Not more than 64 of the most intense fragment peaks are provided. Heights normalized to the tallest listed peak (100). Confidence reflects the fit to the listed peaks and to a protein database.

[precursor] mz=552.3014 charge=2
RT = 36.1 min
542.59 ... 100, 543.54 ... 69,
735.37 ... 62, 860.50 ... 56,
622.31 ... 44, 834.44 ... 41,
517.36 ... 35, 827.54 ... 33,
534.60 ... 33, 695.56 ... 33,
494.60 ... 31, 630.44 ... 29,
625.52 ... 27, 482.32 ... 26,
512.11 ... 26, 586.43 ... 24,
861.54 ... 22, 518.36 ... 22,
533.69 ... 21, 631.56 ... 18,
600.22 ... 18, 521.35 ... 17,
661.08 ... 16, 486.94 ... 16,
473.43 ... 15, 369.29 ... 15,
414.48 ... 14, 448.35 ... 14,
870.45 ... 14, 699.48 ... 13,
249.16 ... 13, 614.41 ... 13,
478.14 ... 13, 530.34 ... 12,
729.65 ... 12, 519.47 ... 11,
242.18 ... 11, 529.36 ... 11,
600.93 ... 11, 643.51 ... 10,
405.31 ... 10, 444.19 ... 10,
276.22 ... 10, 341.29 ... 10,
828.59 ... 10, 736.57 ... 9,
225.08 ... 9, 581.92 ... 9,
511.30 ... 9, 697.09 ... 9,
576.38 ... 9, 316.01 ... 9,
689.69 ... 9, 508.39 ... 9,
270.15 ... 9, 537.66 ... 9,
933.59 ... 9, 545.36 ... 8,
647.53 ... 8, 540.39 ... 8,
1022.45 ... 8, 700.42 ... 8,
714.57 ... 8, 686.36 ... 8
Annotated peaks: [(521.35, "y5"), (622.31, "y6 +T"), (735.37, "y7 +I"), (834.44, "y8 +V"), (933.59, "y9 +V"), (270.15, "b3 +IGV"), (369.29, "b4 +V"), (482.32, "b5 +I"), (870.45, "b9"), (242.18, "a3"), (341.29, "a4")]
Likeliest peptide: IGVVITDGDSK - very high
Modified residues: none | Intensity explained: 21% | Bond coverage: 6 of 10

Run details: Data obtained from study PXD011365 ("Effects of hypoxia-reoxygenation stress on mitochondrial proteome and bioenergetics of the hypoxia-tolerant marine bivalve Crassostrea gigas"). The sample was sourced from Magallana gigas. Conditions of this sample: material: gill mitochondria. Peptides were produced with trypsin as the protease. Peptide fragmentation: CID. MS2 resolution: low (0.5 m/z tolerance).